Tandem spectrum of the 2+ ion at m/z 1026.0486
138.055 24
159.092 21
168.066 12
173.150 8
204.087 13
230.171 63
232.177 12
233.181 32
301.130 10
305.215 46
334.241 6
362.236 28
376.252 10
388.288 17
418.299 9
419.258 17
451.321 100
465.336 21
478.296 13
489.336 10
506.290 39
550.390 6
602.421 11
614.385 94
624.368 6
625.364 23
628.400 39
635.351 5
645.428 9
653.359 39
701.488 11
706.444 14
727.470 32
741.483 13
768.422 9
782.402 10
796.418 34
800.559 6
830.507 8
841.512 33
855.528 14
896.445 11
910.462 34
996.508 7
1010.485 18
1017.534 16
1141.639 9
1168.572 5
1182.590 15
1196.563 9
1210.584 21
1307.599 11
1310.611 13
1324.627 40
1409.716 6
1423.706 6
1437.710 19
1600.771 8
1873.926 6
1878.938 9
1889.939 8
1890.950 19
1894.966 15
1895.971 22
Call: (+304.21)-GGSFE(+14.02)NNWNIYK(+304.21), probability 90%
Modified residues: a TMTpro tag on the N-terminus, methylation on E5 and a TMTpro tag on K12 | Chemical formula: C82[13C]14H141N19[15N]4O26 | Error: +2.8 ppm | Cleavages seen: 10 of 11 | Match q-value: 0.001 | Measured neutral mass: 2050.083 Da | Order not shown by the fragments: N7-W8
What each peak is: imm(W) 159.09 | internal NW 301.13 | intact tag 305.22 | a1+ 334.24 | b1+ 362.24 | b2+ 419.26 | y1+ 451.32 | a3+ 478.30 | b3+ 506.29 | y2+ 614.39 | a4+ 625.36 | b4-H2O+ 635.35 | b4+ 653.36 | y3+ 727.47 | a5+ 768.42 | b5+ 796.42 | y4+ 841.51 | b6+ 910.46 | precursor-NH3++ 1017.53 | y6+ 1141.64 | a8+ 1182.59 | b8+ 1210.58 | b9-NH3+ 1307.60 | b9+ 1324.63 | a10+ 1409.72 | b10+ 1437.71 | b11+ 1600.77

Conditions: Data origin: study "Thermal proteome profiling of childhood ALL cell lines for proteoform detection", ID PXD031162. The sample analysed here came from Homo sapiens. Proteins were cut into peptides with trypsin. Acquired on Q Exactive HF with HCD.